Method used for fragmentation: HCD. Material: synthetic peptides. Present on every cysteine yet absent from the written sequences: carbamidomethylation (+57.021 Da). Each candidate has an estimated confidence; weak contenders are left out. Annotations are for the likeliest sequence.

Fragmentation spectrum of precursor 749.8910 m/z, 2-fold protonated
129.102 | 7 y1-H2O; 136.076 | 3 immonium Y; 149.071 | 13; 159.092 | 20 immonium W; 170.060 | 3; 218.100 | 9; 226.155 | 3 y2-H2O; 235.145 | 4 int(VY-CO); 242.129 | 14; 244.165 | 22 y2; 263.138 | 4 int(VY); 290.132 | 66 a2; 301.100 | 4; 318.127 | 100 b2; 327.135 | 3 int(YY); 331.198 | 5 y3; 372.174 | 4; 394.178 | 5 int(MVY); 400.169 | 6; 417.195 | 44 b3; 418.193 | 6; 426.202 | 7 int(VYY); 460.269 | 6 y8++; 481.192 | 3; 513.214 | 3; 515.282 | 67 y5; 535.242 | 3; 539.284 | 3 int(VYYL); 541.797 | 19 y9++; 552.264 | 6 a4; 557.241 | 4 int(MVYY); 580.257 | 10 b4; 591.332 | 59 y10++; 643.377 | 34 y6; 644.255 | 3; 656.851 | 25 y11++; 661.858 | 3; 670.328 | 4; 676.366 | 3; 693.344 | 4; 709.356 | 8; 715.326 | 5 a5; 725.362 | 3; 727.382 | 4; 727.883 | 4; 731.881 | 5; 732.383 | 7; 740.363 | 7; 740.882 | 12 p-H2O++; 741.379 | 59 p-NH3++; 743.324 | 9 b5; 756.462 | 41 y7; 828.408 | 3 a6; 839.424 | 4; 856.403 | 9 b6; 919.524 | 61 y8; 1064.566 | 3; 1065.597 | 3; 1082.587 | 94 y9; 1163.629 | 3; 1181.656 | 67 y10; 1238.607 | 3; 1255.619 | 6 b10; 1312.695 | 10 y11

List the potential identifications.
WMVYYLKPSSPK
Est. probability: 0.99

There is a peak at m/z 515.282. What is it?
That peak, m/z 515.282, is y5: the last 5 residues (PSSPK), charge 1+.

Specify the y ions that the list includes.
y2, y3, y5, y6, y7, y8, y9, y10 and y11.

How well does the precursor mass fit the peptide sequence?
With a calculated m/z of 749.8918, the error comes to -1.0 ppm.

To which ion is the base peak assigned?
m/z 318.127, ion b2, the first 2 residues (WM), charge 1+.